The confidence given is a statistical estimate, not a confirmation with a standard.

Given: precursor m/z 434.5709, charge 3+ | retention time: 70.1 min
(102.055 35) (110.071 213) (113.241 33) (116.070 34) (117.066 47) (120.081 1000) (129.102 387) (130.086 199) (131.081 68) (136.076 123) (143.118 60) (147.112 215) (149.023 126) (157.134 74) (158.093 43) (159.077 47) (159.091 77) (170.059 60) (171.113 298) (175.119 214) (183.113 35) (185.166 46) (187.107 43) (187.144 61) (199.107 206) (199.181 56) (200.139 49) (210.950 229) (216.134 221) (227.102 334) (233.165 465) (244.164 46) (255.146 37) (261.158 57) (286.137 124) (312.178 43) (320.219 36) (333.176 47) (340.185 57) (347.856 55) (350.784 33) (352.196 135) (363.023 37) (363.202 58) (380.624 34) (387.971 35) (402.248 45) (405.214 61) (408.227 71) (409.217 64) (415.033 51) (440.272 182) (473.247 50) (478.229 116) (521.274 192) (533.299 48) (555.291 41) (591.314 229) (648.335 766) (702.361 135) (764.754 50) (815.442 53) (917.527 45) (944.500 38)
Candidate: LFPELFDHRK (confidence 0.99)
Modifications: none
Elemental formula: C62H92N16O15
Monoisotopic mass: 1300.6928 Da
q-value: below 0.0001
Protein: BEN domain-containing protein 3 (Bend3, Q6PAL0)
Position in protein: 415-424
Protein's organism: Mus musculus
Order not fixed by the main ion series: L1-F2, H8-R9
Peak labels: 102.055 is E immonium; 110.071 is H immonium; 120.081 is F immonium; 129.102 is y_1-H2O; 130.086 is y_1-NH3; 147.112 is y_1; 233.165 is a_2; 261.158 is b_2; 340.185 is int. PEL; 408.227 is y_6++; 440.272 is y_3; 521.274 is y_8++; 555.291 is y_4; 702.361 is y_5; 815.442 is y_6; 944.500 is y_7

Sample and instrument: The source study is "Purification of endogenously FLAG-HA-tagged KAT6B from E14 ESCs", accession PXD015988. Sample species: Mus musculus. The sample: strain: E14 embryonic stem cells; material: nuclear extract; genotype: endogenous N-terminal FLAG-HA-tagged Kat6b; treatment: FLAG affinity purification, bait KAT6B; extract: anti-FLAG pull-down eluate, in-gel trypsin digest. The proteins were cleaved with trypsin. Data were collected with HCD fragmentation on Orbitrap Fusion Lumos.